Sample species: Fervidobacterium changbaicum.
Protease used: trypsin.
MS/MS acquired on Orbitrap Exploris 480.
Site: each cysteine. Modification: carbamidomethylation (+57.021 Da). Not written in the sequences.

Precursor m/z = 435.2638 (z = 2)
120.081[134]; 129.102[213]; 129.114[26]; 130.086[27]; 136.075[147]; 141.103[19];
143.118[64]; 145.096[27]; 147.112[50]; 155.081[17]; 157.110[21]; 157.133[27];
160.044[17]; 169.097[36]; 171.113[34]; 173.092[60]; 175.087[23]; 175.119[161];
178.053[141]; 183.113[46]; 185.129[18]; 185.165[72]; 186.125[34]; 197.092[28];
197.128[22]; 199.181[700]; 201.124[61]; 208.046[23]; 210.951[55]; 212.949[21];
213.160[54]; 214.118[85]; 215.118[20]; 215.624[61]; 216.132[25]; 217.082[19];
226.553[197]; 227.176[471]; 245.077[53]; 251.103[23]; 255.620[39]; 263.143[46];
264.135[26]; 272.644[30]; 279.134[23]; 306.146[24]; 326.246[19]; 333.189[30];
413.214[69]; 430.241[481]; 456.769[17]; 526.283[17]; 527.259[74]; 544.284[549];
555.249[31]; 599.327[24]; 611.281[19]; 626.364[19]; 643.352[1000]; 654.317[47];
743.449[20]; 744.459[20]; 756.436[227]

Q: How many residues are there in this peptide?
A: Residue count: 8.

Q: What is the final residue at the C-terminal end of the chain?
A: R (arginine).

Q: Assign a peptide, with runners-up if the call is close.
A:
  ILVNPTGR	99%

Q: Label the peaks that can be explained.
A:
- 129.114: immonium R
- 157.110: y1-H2O+
- 175.119: y1+
- 185.165: int(LV-CO)
- 186.125: int(VN-CO)
- 199.181: a2+
- 213.160: int(LV)
- 214.118: int(VN)
- 215.624: y4++
- 227.176: b2+
- 264.135: y5-NH3++
- 272.644: y5++
- 326.246: b3+
- 333.189: y3+
- 413.214: y4-NH3+
- 430.241: y4+
- 527.259: y5-NH3+
- 544.284: y5+
- 643.352: y6+
- 756.436: y7+

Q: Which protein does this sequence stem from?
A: S-adenosylmethionine synthase (metK, A0ABX5QPY5), residues 234 to 241.